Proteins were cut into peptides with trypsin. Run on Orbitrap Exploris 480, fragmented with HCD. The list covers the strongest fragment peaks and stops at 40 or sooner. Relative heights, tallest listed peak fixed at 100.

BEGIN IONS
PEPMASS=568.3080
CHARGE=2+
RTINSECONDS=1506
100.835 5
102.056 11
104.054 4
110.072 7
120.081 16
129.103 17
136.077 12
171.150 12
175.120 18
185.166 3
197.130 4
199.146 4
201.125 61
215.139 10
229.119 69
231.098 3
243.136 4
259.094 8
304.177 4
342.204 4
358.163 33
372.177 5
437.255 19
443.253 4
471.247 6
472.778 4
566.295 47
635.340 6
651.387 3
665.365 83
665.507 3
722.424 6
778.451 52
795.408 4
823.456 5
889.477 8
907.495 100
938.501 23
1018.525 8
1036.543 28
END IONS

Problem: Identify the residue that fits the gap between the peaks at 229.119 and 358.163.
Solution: A residue mass of 129.043, that of glutamate (E), matches the observed gap of 129.044.

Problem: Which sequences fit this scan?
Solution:
1. VEEIVEYVR | 99%

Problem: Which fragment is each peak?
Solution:
y(1): 175.120
y(3): 437.255
y(4): 566.295
y(5): 665.365
y(6): 778.451
y(7): 907.495
y(8): 1036.543
b(2): 229.119
b(3): 358.163
b(4): 471.247
y(7)-H2O: 889.477
y(8)-H2O: 1018.525
a(2): 201.125
a(4): 443.253
internal EI-CO: 215.139
internal EE-CO: 231.098
internal EI: 243.136
internal EE: 259.094
internal EIV: 342.204
internal EEI: 372.177
imm(E): 102.056
imm(Y): 136.077

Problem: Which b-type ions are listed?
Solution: b2, b3 and b4.

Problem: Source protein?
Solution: ATP synthase (SAMN02745219_02099, A0A1M6HU19, Desulfofundulus thermosubterraneus), residues 143 to 151.